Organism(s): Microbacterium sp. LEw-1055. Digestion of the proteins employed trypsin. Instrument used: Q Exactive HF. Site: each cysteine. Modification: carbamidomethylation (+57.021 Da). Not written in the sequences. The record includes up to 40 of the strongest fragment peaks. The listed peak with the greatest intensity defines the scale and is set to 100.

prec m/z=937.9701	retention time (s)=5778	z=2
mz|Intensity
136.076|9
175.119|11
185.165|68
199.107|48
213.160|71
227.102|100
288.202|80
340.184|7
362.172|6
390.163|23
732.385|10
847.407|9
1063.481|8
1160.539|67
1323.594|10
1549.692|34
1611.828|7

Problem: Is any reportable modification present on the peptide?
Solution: No modification to report.

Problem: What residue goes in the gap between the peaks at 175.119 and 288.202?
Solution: The two peaks differ by 113.083; this matches leucine or isoleucine (L/I), residue mass 113.084.

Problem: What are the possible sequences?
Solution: VLLPEYPTDDLESDLR - 0.99

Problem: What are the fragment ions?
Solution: {"136.076": "imm. Y", "175.119": "y1", "185.165": "a2", "199.107": "internal PT", "213.160": "b2", "227.102": "internal PE", "288.202": "y2", "340.184": "internal LPE", "390.163": "internal PEY", "732.385": "y6", "847.407": "y7", "1063.481": "y9", "1160.539": "y10", "1323.594": "y11", "1549.692": "y13"}